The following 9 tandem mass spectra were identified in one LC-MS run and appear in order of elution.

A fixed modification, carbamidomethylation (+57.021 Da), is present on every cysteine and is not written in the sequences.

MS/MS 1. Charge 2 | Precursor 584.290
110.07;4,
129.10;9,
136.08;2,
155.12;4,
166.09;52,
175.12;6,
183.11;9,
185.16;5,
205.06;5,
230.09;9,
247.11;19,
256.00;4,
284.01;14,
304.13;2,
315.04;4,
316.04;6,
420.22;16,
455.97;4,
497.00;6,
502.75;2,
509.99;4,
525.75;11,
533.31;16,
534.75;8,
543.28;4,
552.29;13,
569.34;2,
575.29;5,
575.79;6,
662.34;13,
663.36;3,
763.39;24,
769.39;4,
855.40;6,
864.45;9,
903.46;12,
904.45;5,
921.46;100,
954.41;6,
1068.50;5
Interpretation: VM(ox)GTTEISSAR, probability 99%
Modified residues: oxidation on M2 | Molecular formula: C46H82N14O19S | Neutral mass: 1166.565 Da | Order taken from the database: S8-A10
Peak identities:
110.07;4 <?>,
129.10;9 <?>,
136.08;2 <?>,
155.12;4 <?>,
166.09;52 <?>,
175.12;6 <y1>,
183.11;9 <b2-CH4SO>,
185.16;5 <?>,
205.06;5 <int M(ox)G>,
230.09;9 <?>,
247.11;19 <b2>,
256.00;4 <?>,
284.01;14 <?>,
304.13;2 <b3>,
315.04;4 <?>,
316.04;6 <?>,
420.22;16 <y4>,
455.97;4 <?>,
497.00;6 <?>,
502.75;2 <y10-CH4SO^2>,
509.99;4 <?>,
525.75;11 <y10-H2O^2>,
533.31;16 <y5>,
534.75;8 <y10^2>,
543.28;4 <?>,
552.29;13 <precursor-CH4SO^2>,
569.34;2 <?>,
575.29;5 <?>,
575.79;6 <?>,
662.34;13 <y6>,
663.36;3 <?>,
763.39;24 <y7>,
769.39;4 <?>,
855.40;6 <?>,
864.45;9 <y8>,
903.46;12 <y9-H2O>,
904.45;5 <?>,
921.46;100 <y9>,
954.41;6 <?>,
1068.50;5 <y10>

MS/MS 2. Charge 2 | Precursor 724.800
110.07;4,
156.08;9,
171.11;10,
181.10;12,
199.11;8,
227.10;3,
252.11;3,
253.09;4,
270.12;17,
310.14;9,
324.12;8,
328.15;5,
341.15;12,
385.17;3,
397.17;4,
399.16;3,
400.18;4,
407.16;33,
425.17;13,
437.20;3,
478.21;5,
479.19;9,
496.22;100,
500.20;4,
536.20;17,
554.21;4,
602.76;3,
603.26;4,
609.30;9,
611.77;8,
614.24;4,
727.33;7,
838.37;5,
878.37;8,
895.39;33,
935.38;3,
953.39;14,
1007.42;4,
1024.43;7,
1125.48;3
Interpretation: (pyro)-QDPTEGDNLPENH, probability 99%
Modified residues: cyclisation to pyroglutamate on the N-terminus | Molecular formula: C59H85N17O26 | Neutral mass: 1447.585 Da | Order taken from the database: Q1-D2, D7-N8
Peak identities:
110.07;4 <Imm-H>,
156.08;9 <y1>,
171.11;10 <int PT-CO>,
181.10;12 <int PT-H2O>,
199.11;8 <int PT>,
227.10;3 <int PE>,
252.11;3 <y2-H2O>,
253.09;4 <y2-NH3>,
270.12;17 <y2>,
310.14;9 <int PTE-H2O>,
324.12;8 <b3>,
328.15;5 <int PTE>,
341.15;12 <int PEN>,
385.17;3 <int PTEG>,
397.17;4 <a4>,
399.16;3 <y3>,
400.18;4 <int GDNL>,
407.16;33 <b4-H2O>,
425.17;13 <b4>,
437.20;3 <?>,
478.21;5 <y4-H2O>,
479.19;9 <y4-NH3>,
496.22;100 <y4>,
500.20;4 <int PTEGD>,
536.20;17 <b5-H2O>,
554.21;4 <b5>,
602.76;3 <y11-H2O^2>,
603.26;4 <y11-NH3^2>,
609.30;9 <y5>,
611.77;8 <y11^2>,
614.24;4 <int PTEGDN>,
727.33;7 <?>,
838.37;5 <y7>,
878.37;8 <y8-NH3>,
895.39;33 <y8>,
935.38;3 <b9-H2O>,
953.39;14 <b9>,
1007.42;4 <?>,
1024.43;7 <y9>,
1125.48;3 <y10>

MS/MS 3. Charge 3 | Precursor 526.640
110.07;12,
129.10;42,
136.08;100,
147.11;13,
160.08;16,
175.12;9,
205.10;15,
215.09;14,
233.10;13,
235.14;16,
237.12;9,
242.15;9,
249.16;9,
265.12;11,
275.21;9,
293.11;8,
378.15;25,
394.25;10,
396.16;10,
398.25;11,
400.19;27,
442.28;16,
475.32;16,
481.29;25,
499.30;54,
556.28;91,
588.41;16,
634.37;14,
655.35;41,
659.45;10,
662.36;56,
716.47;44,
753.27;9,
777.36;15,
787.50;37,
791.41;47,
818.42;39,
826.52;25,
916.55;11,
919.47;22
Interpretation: RVAATYEAGALSLKK, probability 99%
Modified residues: none | Molecular formula: C70H120N20O21 | Neutral mass: 1576.898 Da | Order taken from the database: R1-A4, S12-L13
Peak identities:
110.07;12 <?>,
129.10;42 <y1-H2O>,
136.08;100 <Imm-Y>,
147.11;13 <y1>,
160.08;16 <?>,
175.12;9 <?>,
205.10;15 <?>,
215.09;14 <?>,
233.10;13 <?>,
235.14;16 <?>,
237.12;9 <int TY-CO>,
242.15;9 <int VAA>,
249.16;9 <?>,
265.12;11 <int TY>,
275.21;9 <y2>,
293.11;8 <int YE>,
378.15;25 <?>,
394.25;10 <y8^2>,
396.16;10 <?>,
398.25;11 <b4>,
400.19;27 <?>,
442.28;16 <?>,
475.32;16 <y4>,
481.29;25 <b5-H2O>,
499.30;54 <b5>,
556.28;91 <?>,
588.41;16 <y5>,
634.37;14 <a6>,
655.35;41 <?>,
659.45;10 <y6>,
662.36;56 <b6>,
716.47;44 <y7>,
753.27;9 <?>,
777.36;15 <?>,
787.50;37 <y8>,
791.41;47 <b7>,
818.42;39 <?>,
826.52;25 <?>,
916.55;11 <y9>,
919.47;22 <b9>

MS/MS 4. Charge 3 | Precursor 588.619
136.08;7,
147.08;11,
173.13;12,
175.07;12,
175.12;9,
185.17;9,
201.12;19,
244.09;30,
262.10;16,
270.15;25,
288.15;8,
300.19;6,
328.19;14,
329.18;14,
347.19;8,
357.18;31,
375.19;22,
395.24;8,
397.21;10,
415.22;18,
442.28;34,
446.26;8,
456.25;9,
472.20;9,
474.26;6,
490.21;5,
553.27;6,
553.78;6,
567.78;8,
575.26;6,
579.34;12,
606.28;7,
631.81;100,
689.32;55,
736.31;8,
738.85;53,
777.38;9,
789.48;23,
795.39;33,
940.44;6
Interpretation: SSLVDIREEETEGGSR, probability 90%
Modified residues: none | Molecular formula: C70H118N22O31 | Neutral mass: 1762.835 Da | Order taken from the database: R7-E10, T11-S15
Peak identities:
136.08;7 <?>,
147.08;11 <a2>,
173.13;12 <int SL-CO>,
175.07;12 <b2>,
175.12;9 <y1>,
185.17;9 <?>,
201.12;19 <int SL>,
244.09;30 <int EGG>,
262.10;16 <?>,
270.15;25 <b3-H2O>,
288.15;8 <b3>,
300.19;6 <int SLV>,
328.19;14 <int LVD>,
329.18;14 <?>,
347.19;8 <?>,
357.18;31 <?>,
375.19;22 <?>,
395.24;8 <?>,
397.21;10 <?>,
415.22;18 <int SLVD>,
442.28;34 <?>,
446.26;8 <?>,
456.25;9 <?>,
472.20;9 <?>,
474.26;6 <?>,
490.21;5 <?>,
553.27;6 <?>,
553.78;6 <?>,
567.78;8 <?>,
575.26;6 <y10^2>,
579.34;12 <?>,
606.28;7 <y6>,
631.81;100 <y11^2>,
689.32;55 <y12^2>,
736.31;8 <?>,
738.85;53 <y13^2>,
777.38;9 <?>,
789.48;23 <?>,
795.39;33 <y14^2>,
940.44;6 <?>

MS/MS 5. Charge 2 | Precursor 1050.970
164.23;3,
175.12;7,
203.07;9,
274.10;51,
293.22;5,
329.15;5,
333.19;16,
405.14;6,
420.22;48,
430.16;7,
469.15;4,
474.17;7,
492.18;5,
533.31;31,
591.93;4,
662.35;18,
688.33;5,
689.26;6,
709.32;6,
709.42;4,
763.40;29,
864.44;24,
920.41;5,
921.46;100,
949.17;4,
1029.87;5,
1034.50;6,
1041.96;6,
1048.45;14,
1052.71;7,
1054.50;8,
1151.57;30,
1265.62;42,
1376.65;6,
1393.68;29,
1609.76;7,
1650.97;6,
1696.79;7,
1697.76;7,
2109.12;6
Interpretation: SDAMSSQQNVMGTTEISSAR isolated at M+1, probability 90%
Modified residues: none | Molecular formula: C81H138N26O35S2 | Neutral mass: 2099.925 Da (M+1 peak) | Order taken from the database: S1-D2, S6-Q7, V10-M11, S18-A19
Peak identities:
164.23;3 <?>,
175.12;7 <y1>,
203.07;9 <b2>,
274.10;51 <b3>,
293.22;5 <?>,
329.15;5 <?>,
333.19;16 <y3>,
405.14;6 <b4>,
420.22;48 <y4>,
430.16;7 <?>,
469.15;4 <?>,
474.17;7 <b5-H2O>,
492.18;5 <b5>,
533.31;31 <y5>,
591.93;4 <?>,
662.35;18 <y6>,
688.33;5 <y13-H2O^2>,
689.26;6 <b7-H2O>,
709.32;6 <?>,
709.42;4 <?>,
763.40;29 <y7>,
864.44;24 <y8>,
920.41;5 <?>,
921.46;100 <y9>,
949.17;4 <?>,
1029.87;5 <?>,
1034.50;6 <y10-H2O>,
1041.96;6 <precursor-NH3^2>,
1048.45;14 <?>,
1052.71;7 <?>,
1054.50;8 <?>,
1151.57;30 <y11>,
1265.62;42 <y12>,
1376.65;6 <y13-NH3>,
1393.68;29 <y13>,
1609.76;7 <?>,
1650.97;6 <?>,
1696.79;7 <?>,
1697.76;7 <?>,
2109.12;6 <?>

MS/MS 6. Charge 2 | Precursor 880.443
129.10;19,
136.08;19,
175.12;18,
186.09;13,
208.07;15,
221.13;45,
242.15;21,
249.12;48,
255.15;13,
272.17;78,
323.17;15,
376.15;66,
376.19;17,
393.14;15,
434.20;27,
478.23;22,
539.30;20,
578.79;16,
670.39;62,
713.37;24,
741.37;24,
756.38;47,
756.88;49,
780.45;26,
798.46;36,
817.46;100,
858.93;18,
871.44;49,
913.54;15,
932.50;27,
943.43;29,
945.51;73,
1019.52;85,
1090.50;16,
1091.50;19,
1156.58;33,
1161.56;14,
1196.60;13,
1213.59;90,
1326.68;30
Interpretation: TFGQLGHSDFPTTVPR, probability 99%
Modified residues: none | Molecular formula: C79H118N22O24 | Neutral mass: 1758.871 Da | Order taken from the database: T1-F2, G3-Q4, S8-D9, P11-V14
Peak identities:
129.10;19 <?>,
136.08;19 <?>,
175.12;18 <y1>,
186.09;13 <int GQ>,
208.07;15 <?>,
221.13;45 <a2>,
242.15;21 <int QL>,
249.12;48 <b2>,
255.15;13 <y2-NH3>,
272.17;78 <y2>,
323.17;15 <?>,
376.15;66 <?>,
376.19;17 <?>,
393.14;15 <?>,
434.20;27 <b4>,
478.23;22 <?>,
539.30;20 <?>,
578.79;16 <y10^2>,
670.39;62 <y6>,
713.37;24 <a7>,
741.37;24 <b7>,
756.38;47 <y14^2>,
756.88;49 <y14^2 iso1>,
780.45;26 <?>,
798.46;36 <?>,
817.46;100 <y7>,
858.93;18 <?>,
871.44;49 <precursor-H2O^2>,
913.54;15 <?>,
932.50;27 <?>,
943.43;29 <b9>,
945.51;73 <?>,
1019.52;85 <y9>,
1090.50;16 <b10>,
1091.50;19 <b10 iso1>,
1156.58;33 <y10>,
1161.56;14 <?>,
1196.60;13 <?>,
1213.59;90 <y11>,
1326.68;30 <y12>

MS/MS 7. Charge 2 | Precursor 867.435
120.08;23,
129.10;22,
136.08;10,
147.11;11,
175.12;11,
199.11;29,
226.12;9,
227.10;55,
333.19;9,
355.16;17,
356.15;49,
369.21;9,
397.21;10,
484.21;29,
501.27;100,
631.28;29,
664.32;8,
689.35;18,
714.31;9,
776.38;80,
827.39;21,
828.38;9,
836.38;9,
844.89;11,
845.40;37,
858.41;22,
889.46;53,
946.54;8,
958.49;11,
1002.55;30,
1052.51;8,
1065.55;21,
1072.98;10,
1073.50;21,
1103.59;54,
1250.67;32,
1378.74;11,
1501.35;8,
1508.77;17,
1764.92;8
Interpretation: PEEQFTLISSTPQEK, probability 99%
Modified residues: none | Molecular formula: C76H120N18O28 | Neutral mass: 1732.855 Da | Order taken from the database: P1-E2, S10-T11, P12-E14
Peak identities:
120.08;23 <Imm-F>,
129.10;22 <y1-H2O>,
136.08;10 <?>,
147.11;11 <y1>,
175.12;11 <?>,
199.11;29 <a2>,
226.12;9 <int PQ>,
227.10;55 <b2>,
333.19;9 <?>,
355.16;17 <int PQE>,
356.15;49 <b3>,
369.21;9 <?>,
397.21;10 <?>,
484.21;29 <b4>,
501.27;100 <y4>,
631.28;29 <b5>,
664.32;8 <?>,
689.35;18 <y6>,
714.31;9 <b6-H2O>,
776.38;80 <y7>,
827.39;21 <b7-H2O>,
828.38;9 <b7-NH3>,
836.38;9 <?>,
844.89;11 <?>,
845.40;37 <b7>,
858.41;22 <?>,
889.46;53 <y8>,
946.54;8 <?>,
958.49;11 <b8>,
1002.55;30 <y9>,
1052.51;8 <?>,
1065.55;21 <?>,
1072.98;10 <?>,
1073.50;21 <?>,
1103.59;54 <y10>,
1250.67;32 <y11>,
1378.74;11 <y12>,
1501.35;8 <?>,
1508.77;17 <?>,
1764.92;8 <?>

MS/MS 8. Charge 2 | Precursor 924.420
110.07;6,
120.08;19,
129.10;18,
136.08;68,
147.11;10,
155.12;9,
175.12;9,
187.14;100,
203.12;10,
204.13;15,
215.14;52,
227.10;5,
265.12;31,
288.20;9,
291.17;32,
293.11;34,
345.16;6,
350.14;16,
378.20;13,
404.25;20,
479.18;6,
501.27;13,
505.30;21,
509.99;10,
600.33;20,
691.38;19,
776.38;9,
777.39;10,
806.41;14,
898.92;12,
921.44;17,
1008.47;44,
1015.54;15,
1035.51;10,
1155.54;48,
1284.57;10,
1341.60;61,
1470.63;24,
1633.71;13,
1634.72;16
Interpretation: TIYEGEFSDDWTLSGK, probability 99%
Modified residues: none | Molecular formula: C83H118N18O30 | Neutral mass: 1846.825 Da | Order taken from the database: T1-I2
Peak identities:
110.07;6 <?>,
120.08;19 <Imm-F>,
129.10;18 <y1-H2O>,
136.08;68 <Imm-Y>,
147.11;10 <y1>,
155.12;9 <?>,
175.12;9 <?>,
187.14;100 <a2>,
203.12;10 <?>,
204.13;15 <y2>,
215.14;52 <b2>,
227.10;5 <?>,
265.12;31 <int YE-CO>,
288.20;9 <?>,
291.17;32 <y3>,
293.11;34 <int YE>,
345.16;6 <?>,
350.14;16 <int YEG>,
378.20;13 <b3>,
404.25;20 <y4>,
479.18;6 <int YEGE>,
501.27;13 <?>,
505.30;21 <y5>,
509.99;10 <?>,
600.33;20 <?>,
691.38;19 <y6>,
776.38;9 <?>,
777.39;10 <?>,
806.41;14 <y7>,
898.92;12 <?>,
921.44;17 <y8>,
1008.47;44 <y9>,
1015.54;15 <?>,
1035.51;10 <?>,
1155.54;48 <y10>,
1284.57;10 <y11>,
1341.60;61 <y12>,
1470.63;24 <y13>,
1633.71;13 <y14>,
1634.72;16 <y14 iso1>

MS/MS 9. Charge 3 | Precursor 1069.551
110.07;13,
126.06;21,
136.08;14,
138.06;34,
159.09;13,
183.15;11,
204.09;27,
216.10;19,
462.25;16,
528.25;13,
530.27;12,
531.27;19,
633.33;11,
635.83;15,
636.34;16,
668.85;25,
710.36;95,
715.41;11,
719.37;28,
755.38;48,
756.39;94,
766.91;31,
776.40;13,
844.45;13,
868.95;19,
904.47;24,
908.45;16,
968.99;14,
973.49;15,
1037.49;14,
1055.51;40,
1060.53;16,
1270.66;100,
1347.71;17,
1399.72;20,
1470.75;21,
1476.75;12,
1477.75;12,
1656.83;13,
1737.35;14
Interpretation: AQFSTHHVFPLATLWAEPLSEEAGGVNGLK, probability 90%
Modified residues: none | Molecular formula: C147H220N38O43 | Neutral mass: 3205.631 Da | Order taken from the database: A1-V8, P10-L11, P18-L19, A23-K30
Peak identities:
110.07;13 <Imm-H>,
126.06;21 <?>,
136.08;14 <?>,
138.06;34 <?>,
159.09;13 <Imm-W>,
183.15;11 <?>,
204.09;27 <?>,
216.10;19 <?>,
462.25;16 <?>,
528.25;13 <b9^2>,
530.27;12 <?>,
531.27;19 <?>,
633.33;11 <b11^2>,
635.83;15 <y13^2>,
636.34;16 <y13^2 iso1>,
668.85;25 <b12^2>,
710.36;95 <b13-H2O^2>,
715.41;11 <y8>,
719.37;28 <b13^2>,
755.38;48 <?>,
756.39;94 <?>,
766.91;31 <b14-H2O^2>,
776.40;13 <?>,
844.45;13 <y9>,
868.95;19 <b15^2>,
904.47;24 <b16^2>,
908.45;16 <b8>,
968.99;14 <b17^2>,
973.49;15 <y10>,
1037.49;14 <b9-H2O>,
1055.51;40 <b9>,
1060.53;16 <y11>,
1270.66;100 <y13>,
1347.71;17 <?>,
1399.72;20 <y14>,
1470.75;21 <y15>,
1476.75;12 <?>,
1477.75;12 <?>,
1656.83;13 <y16>,
1737.35;14 <?>

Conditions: The analysed material came from Homo sapiens. Ion dissociation was performed by HCD.